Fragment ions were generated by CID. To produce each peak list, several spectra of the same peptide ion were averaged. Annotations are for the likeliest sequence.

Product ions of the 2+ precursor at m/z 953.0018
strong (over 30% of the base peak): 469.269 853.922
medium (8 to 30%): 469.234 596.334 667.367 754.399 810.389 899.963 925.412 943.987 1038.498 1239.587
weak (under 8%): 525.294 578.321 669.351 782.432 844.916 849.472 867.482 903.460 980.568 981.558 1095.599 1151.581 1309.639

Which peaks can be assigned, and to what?
y4 469.269, y7 810.389, y8 925.412, y9 1038.498, y10 1151.581, y12 1309.639, y17++ 853.922, y18++ 903.460, b6 525.294, b7 596.334, b8 667.367, b9 754.399, b10 867.482, b11 980.568, b12 1095.599, y17-H2O++ 844.916, b7-H2O 578.321, b10-H2O 849.472, precursor-H2O++ 943.987, int(PAGTAA) 469.234, b11 13C 981.558

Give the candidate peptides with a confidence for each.
1. VVPAGTAASLLDPEDPPQK (confident)

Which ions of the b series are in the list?
b6, b7, b8, b9, b10, b11 and b12.

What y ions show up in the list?
y4, y7, y8, y9, y10, y12, y17 and y18.